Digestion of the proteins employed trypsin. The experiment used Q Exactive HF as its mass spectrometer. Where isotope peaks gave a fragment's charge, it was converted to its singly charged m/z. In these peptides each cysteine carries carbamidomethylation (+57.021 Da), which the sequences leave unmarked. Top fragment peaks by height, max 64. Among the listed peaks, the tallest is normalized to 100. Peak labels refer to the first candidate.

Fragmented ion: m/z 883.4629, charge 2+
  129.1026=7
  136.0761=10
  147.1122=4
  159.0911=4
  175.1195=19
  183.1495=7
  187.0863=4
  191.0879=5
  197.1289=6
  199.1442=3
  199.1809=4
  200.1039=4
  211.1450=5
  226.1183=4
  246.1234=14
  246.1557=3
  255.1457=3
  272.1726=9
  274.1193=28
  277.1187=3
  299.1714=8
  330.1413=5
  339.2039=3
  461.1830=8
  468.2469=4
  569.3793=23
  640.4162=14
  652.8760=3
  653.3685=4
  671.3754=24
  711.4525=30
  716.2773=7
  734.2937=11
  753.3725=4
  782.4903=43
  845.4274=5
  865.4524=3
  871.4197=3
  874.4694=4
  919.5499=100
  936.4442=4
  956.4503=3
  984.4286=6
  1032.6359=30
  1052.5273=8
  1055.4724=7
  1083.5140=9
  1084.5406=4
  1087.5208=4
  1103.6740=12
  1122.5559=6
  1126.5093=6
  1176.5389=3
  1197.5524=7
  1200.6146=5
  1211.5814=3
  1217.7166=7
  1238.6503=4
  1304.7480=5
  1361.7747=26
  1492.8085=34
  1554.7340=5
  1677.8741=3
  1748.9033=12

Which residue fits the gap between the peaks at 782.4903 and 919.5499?
The match is histidine (H): gap 137.0596, residue mass 137.0589.

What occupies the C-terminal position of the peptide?
Arginine, i.e. R.

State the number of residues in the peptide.
17 residues long.

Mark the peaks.
175.1195 (y1 +R); 246.1557 (y2 +A); 569.3793 (y5 +PIL); 640.4162 (y6 +A); 711.4525 (y7 +A); 782.4903 (y8 +A); 919.5499 (y9 +H); 1032.6359 (y10 +I); 1103.6740 (y11 +A); 1217.7166 (y12 +N); 1304.7480 (y13 +S); 652.8760 (y13++); 1361.7747 (y14 +G); 1492.8085 (y15 +M); 274.1193 (b2 +SW); 734.2937 (b7); 984.4286 (b9 +IH); 1055.4724 (b10 +A); 1126.5093 (b11 +A); 1197.5524 (b12 +A); 716.2773 (b7-H2O); 246.1234 (a2); 183.1495 (internal PI-CO); 211.1450 (internal PI); 299.1714 (internal NAI); 330.1413 (internal GSNA); 159.0911 (imm W)

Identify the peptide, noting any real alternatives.
SWMGSNAIHAAAPILAR
Probability: 0.99

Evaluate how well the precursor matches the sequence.
Against the calculated m/z of 883.4620, the error is +1.1 ppm.

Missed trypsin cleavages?
Missed cleavages: none.

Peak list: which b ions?
b2, b7, b9, b10, b11 and b12.

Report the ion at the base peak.
The signal at m/z 919.5499 corresponds to y9, namely the last 9 residues (HAAAPILAR), charge 1+.